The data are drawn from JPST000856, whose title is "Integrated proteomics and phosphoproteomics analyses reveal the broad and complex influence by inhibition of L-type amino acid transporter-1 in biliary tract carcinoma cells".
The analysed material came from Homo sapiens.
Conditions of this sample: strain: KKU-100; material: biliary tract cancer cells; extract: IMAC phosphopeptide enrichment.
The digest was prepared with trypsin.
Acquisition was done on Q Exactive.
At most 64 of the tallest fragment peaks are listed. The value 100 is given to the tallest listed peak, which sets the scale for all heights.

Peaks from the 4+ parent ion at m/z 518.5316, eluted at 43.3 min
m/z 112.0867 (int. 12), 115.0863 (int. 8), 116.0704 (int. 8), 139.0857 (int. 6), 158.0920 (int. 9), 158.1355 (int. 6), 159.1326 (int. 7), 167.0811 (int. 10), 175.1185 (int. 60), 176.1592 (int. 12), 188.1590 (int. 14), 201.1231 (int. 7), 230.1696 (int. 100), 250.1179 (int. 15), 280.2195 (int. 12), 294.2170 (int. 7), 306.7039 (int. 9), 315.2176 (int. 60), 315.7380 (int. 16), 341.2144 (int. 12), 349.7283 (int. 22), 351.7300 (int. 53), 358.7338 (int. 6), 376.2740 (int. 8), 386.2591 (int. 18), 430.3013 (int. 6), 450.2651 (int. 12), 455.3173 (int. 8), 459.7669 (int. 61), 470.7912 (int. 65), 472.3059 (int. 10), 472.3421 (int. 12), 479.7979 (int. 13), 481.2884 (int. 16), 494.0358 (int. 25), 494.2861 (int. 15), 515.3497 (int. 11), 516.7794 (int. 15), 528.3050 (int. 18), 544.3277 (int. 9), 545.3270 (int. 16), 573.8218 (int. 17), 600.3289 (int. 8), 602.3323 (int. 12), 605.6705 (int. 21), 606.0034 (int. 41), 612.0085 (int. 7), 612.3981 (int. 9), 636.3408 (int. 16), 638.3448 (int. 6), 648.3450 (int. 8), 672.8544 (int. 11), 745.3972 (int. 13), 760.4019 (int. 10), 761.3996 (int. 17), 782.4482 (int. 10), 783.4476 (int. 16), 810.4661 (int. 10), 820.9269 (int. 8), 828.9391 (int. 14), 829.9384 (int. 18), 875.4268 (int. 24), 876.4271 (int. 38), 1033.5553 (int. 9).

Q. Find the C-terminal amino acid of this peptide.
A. Arginine, symbol R.

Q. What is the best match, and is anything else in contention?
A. (+229.16)-K(+229.16)DTDDIES(+79.97)PK(+229.16)R
Conf.: confident, 99%

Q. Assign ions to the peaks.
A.
175.1185: y1
315.2176: y3(2+)
294.2170: b1(2+)
351.7300: b2(2+)
459.7669: b4(2+)
1033.5553: b5
573.8218: b6(2+)
638.3448: b7(2+)
158.0920: y1-17
515.3497: y2-17
612.3981: y3-17
306.7039: y3-17(2+)
349.7283: y4-98(2+)
470.7912: y6-98(2+)
528.3050: y7-98(2+)
636.3408: y9-98(2+)
672.8544: b8-98(2+)
494.0358: precursor-98(4+)
455.3173: internal-PK(+229.16)
112.0867: immonium R-17
230.1696: cleaved tag
494.2861: precursor-98(4+) iso1

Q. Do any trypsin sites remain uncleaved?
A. 2 in total, after K1 and K10.

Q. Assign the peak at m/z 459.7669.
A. m/z 459.7669 corresponds to b4(2+), i.e. the first 4 residues (KDTD), charge 2+.

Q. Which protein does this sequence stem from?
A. LIM and calponin homology domains-containing protein 1 (LIMCH1, Q9UPQ0), residues 162 to 172.